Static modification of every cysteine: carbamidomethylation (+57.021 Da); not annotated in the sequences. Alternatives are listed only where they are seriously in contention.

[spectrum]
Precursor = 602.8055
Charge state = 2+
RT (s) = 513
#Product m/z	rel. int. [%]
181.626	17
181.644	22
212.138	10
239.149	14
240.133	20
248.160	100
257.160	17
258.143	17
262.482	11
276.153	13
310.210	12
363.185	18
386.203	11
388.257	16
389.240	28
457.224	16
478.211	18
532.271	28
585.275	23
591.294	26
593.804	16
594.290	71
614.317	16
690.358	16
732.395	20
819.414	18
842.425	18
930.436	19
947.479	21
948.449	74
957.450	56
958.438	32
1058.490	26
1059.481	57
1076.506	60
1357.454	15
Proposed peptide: KQEEVLDDTK
Assignment confidence: 0.99
Modifications: none | Chemical formula: C50H85N13O21 | Matched intensity: 71% | Cleavages seen: 9 of 9 | Protein match: Tubulin-specific chaperone A (RBL2, P48606) | Taxon: Saccharomyces cerevisiae | Stretches of unproven order: none
What each peak is: 239.149 b2-H2O; 240.133 b2-NH3; 248.160 y2; 257.160 b2; 363.185 y3; 386.203 b3; 457.224 int(EVLD); 478.211 y4; 591.294 y5; 593.804 precursor-H2O²⁺; 594.290 precursor-NH3²⁺; 614.317 b5; 690.358 y6; 819.414 y7; 842.425 b7; 930.436 y8-H2O; 948.449 y8; 957.450 b8; 1058.490 b9; 1059.481 y9-NH3; 1076.506 y9

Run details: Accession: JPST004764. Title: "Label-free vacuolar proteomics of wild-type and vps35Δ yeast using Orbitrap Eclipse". Source species: Saccharomyces cerevisiae. The sample: strain: BY4741; material: isolated vacuoles; genotype: vps35 deletion; time: stationary phase. The peptides come from proteins digested with trypsin. Fragment spectra were generated by HCD and measured on Orbitrap Eclipse.